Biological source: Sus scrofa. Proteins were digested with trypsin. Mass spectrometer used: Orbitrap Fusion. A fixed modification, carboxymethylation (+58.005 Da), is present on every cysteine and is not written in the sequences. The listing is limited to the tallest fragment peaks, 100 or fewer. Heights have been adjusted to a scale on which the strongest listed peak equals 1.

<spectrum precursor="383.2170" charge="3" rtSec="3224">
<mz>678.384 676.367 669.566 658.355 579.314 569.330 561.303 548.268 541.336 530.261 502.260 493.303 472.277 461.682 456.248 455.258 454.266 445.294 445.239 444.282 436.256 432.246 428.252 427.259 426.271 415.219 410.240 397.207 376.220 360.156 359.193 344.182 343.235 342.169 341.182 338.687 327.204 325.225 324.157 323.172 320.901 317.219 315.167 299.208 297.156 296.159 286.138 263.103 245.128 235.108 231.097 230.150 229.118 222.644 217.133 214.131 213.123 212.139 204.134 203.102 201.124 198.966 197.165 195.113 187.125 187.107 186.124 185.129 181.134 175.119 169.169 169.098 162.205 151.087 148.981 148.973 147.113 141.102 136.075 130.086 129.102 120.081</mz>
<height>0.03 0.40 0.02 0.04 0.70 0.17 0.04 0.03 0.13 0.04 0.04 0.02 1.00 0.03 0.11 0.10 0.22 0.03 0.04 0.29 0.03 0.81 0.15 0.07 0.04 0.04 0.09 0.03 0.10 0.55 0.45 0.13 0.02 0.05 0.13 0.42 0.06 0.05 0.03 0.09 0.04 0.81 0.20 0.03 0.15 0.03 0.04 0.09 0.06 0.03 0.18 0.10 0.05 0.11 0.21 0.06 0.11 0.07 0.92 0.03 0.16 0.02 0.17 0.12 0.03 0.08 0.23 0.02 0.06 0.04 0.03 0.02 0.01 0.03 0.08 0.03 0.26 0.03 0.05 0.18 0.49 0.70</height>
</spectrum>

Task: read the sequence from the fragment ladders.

The precursor ion (m/z 383.2170, charge 3+) has a neutral mass of 1146.629 Da.

y-ion series, C-terminus onward, starting at 19.018 (water plus a proton):
y1 147.113: +128.095 = K
y2 204.134: +57.021 = G
y3 317.219: +113.085 = L/I
y4 432.246: +115.027 = D
y5 579.314: +147.068 = F
y6 676.367: +97.053 = P
MH+ exceeds the last y ion by 471.27, corresponding to an unassigned stretch

Here is the b series, read from the N-terminus and starting from a proton (1.007):
b2 230.150: +229.143 = possibly K + T (order not shown)
b3 359.193: +129.043 = E
b4 472.277: +113.084 = L/I
b5 569.330: +97.053 = P

Partial sequence: {229.143}ELPFDLGK. Leu and Ile weigh the same, so both are written L.

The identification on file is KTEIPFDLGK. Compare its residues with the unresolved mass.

KT accounts for the 229.143 gap (calc. 229.143).
Calculated mass 1146.628 Da; observed 1146.629 Da.

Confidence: 99%
Labelled peaks: {"y1 +K": 147.113, "y2 +G": 204.134, "y3 +L": 317.219, "y4 +D": 432.246, "y5 +F": 579.314, "y6 +P": 676.367, "y6^2": 338.687, "b2 +KT": 230.150, "b3 +E": 359.193, "b4 +I": 472.277, "b5 +P": 569.330, "y1-H2O": 129.102, "y1-NH3": 130.086, "y2-H2O": 186.124, "y2-NH3": 187.107, "y3-H2O": 299.208, "y4-NH3": 415.219, "y5-H2O": 561.303, "y6-H2O": 658.355, "b2-H2O": 212.139, "b2-NH3": 213.123, "b3-H2O": 341.182, "b3-NH3": 342.169, "b4-H2O": 454.266, "a4": 444.282, "a5": 541.336, "int. DL-CO": 201.124, "int. TE-CO": 203.102, "int. PF-CO": 217.133, "int. DL": 229.118, "int. TE": 231.097, "int. FD-CO": 235.108, "int. PF": 245.128, "int. FD": 263.103, "int. DLG": 286.138, "int. TEI": 344.182, "int. PFD": 360.156, "int. PFDLG": 530.261, "Imm-F": 120.081, "y2-H2O iso1": 187.125}